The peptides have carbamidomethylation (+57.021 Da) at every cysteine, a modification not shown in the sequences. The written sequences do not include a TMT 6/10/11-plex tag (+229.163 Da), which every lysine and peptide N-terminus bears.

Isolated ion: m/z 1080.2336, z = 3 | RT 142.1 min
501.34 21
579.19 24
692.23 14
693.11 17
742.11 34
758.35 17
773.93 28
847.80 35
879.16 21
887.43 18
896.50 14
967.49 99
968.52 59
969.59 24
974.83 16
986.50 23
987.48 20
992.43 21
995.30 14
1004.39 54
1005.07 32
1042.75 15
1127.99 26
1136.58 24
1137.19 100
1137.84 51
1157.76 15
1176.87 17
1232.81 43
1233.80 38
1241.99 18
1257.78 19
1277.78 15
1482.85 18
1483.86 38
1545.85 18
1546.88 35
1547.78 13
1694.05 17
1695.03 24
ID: HPIDGFAPPAPTDPNPGATAVVEAWGAVVR
Confidence: 0.90
Elemental formula: C145[13C]4H225N38[15N]O42
Monoisotopic mass: 3237.6774 Da
Precursor mass error: +0.5 ppm
Cleavages seen: 12 of 29
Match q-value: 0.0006
Protein: FMP27/BLTP2/Hobbit GFWDK motif-containing RBG unit domain-containing protein (PAPYR_8080, A0ABQ8UFG2)
Protein positions: 1102-1131
Species: Paratrimastix pyriformis
Neutral mass: 3237.679 Da
Order not fixed by the main ion series: H1-D4, G5-F6, P8-A10, P11-D13, P14-N15, P16-A18, A20-V21, A24-W25, G26-R30
Fragment annotation:
501.34 21 y5
579.19 24 y11^2
692.23 14 b4
693.11 17 ?
742.11 34 y15^2
758.35 17 y7
773.93 28 ?
847.80 35 y17^2
879.16 21 b15^2
887.43 18 y8
896.50 14 b6
967.49 99 b7
968.52 59 b7+i
969.59 24 ?
974.83 16 ?
986.50 23 y9
987.48 20 ?
992.43 21 ?
995.30 14 y20-18^2
1004.39 54 y20^2
1005.07 32 ?
1042.75 15 ?
1127.99 26 ?
1136.58 24 y23^2
1137.19 100 ?
1137.84 51 ?
1157.76 15 ?
1176.87 17 b22^2
1232.81 43 b10
1233.80 38 b10+i
1241.99 18 ?
1257.78 19 y12
1277.78 15 ?
1482.85 18 y15
1483.86 38 ?
1545.85 18 b13
1546.88 35 ?
1547.78 13 ?
1694.05 17 y17
1695.03 24 ?

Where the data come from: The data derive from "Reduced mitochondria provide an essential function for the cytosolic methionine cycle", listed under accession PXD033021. The biological source of the sample is Paratrimastix pyriformis. Experimental condition: material: cells; tmt channels: differential centrifugation subcellular fractions (LOPIT). Digestion was done with trypsin. For these measurements the instrument was Orbitrap Fusion and fragmentation was done by CID. Low-resolution MS/MS; allow 0.5 m/z on fragment masses.